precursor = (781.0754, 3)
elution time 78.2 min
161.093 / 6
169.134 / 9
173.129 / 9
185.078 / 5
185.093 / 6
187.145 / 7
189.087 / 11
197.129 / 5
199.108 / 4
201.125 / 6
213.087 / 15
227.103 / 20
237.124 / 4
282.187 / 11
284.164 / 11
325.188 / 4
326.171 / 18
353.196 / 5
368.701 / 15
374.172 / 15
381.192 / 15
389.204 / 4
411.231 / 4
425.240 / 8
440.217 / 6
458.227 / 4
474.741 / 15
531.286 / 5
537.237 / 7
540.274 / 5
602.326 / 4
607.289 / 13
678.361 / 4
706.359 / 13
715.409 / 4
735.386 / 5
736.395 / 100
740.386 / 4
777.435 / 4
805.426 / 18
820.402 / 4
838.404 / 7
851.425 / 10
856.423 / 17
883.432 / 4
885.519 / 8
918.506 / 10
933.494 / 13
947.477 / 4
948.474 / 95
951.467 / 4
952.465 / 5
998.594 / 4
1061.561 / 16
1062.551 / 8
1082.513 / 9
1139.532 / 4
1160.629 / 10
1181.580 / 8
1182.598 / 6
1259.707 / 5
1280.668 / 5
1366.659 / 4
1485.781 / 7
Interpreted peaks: 282.187 (y2) | 411.231 (y3) | 540.274 (y4) | 736.395 (y6) | 368.701 (y6++) | 851.425 (y7) | 948.474 (y8) | 474.741 (y8++) | 1061.561 (y9) | 531.286 (y9++) | 1160.629 (y10) | 1259.707 (y11) | 1485.781 (y13) | 933.494 (y16++) | 189.087 (b2) | 389.204 (b4) | 856.423 (b8) | 1082.513 (b10) | 1181.580 (b11) | 1280.668 (b12) | 284.164 (b3-H2O) | 458.227 (b5-H2O) | 838.404 (b8-H2O) | 161.093 (a2) | 169.134 (int(PV-CO)) | 173.129 (int(SL-CO)) | 185.093 (int(SP)) | 197.129 (int(PV)) | 199.108 (int(PE-CO)) | 201.125 (int(SL)) | 213.087 (int(PD)) | 227.103 (int(PE)) | 326.171 (int(PEV)) | 381.192 (int(PPW)) | 425.240 (int(PEVV)) | 607.289 (int(PPWPE)) | 706.359 (int(PPWPEV))
Proposed peptide: TSLSSPPWPEVVLPDPVEETR[Label:13C(6)], 99%
Modified residues: a heavy SILAC label on R21 | Formula: C99[13C]6H163N25O35 | Calculated mass: 2340.1945 Da | Share of listed intensity explained: 77% | Bond coverage: 13 of 20

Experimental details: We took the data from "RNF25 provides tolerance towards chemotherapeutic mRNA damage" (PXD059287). Organism: Homo sapiens. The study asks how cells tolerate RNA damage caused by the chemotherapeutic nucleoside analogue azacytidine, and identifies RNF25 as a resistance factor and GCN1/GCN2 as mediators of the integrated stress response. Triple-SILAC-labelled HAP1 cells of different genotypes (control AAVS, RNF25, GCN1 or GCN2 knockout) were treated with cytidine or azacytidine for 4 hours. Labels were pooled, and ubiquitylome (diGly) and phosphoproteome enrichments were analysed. The sample: strain: HAP1; material: cells; dose: 5 µM; time: 4 hours; extract: diGly (ubiquitin remnant) peptide enrichment. Proteolysis: trypsin. Measured on Q Exactive Plus (HCD).